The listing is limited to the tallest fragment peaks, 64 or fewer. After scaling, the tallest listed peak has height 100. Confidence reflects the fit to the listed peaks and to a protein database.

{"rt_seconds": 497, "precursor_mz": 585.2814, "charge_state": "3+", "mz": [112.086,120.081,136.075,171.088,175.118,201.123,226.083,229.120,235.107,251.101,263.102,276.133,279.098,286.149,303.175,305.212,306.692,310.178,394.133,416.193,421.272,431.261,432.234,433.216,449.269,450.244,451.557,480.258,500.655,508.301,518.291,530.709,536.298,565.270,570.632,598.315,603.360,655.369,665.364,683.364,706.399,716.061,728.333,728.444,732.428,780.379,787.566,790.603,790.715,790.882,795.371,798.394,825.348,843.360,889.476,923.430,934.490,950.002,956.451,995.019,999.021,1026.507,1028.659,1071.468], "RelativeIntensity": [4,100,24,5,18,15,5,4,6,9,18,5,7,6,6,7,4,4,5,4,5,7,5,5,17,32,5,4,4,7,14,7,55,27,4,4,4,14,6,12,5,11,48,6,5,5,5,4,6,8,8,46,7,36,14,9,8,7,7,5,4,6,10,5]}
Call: [TMTpro]-GSSFDLDYDFQR (0.99)
Formula: C72[13C]7H113N17[15N]2O26 | Matched intensity: 76% | Cleavages seen: 10 of 11 | Protein: Isoform C1 of Heterogeneous nuclear ribonucleoproteins C1/C2 (HNRNPC, P07910-2) | Organism: Homo sapiens | Residues whose order the peaks leave open: G1-S2
Assignments: imm. R-NH3 112.086 | imm. F 120.081 | imm. Y 136.075 | y1+ 175.118 | internal DL-CO 201.123 | internal DL 229.120 | internal SF 235.107 | internal DY-CO 251.101 | internal FD 263.102 | internal FQ 276.133 | internal DY 279.098 | y2-NH3+ 286.149 | y2+ 303.175 | tag ion 305.212 | a2+ 421.272 | b2-H2O+ 431.261 | y3-H2O+ 432.234 | y3-NH3+ 433.216 | b2+ 449.269 | y3+ 450.244 | a3+ 508.301 | b3-H2O+ 518.291 | b3+ 536.298 | y4+ 565.270 | a4+ 655.369 | b4+ 683.364 | y5+ 728.333 | b5-H2O+ 780.379 | b5+ 798.394 | y6-H2O+ 825.348 | y6+ 843.360 | y7+ 956.451 | b7+ 1026.507 | y8+ 1071.468

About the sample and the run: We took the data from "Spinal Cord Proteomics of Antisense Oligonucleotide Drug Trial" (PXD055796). Organism: Homo sapiens. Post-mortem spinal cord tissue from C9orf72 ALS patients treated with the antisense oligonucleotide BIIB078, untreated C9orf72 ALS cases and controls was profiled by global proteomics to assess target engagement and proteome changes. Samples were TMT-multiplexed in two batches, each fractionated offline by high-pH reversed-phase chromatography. Experimental condition: run type: fraction series; material: spinal cord tissue; extract: high-pH reversed-phase peptide fraction; fraction: 56. The protease used was trypsin. Note that the data were acquired on Orbitrap Astral with HCD fragmentation.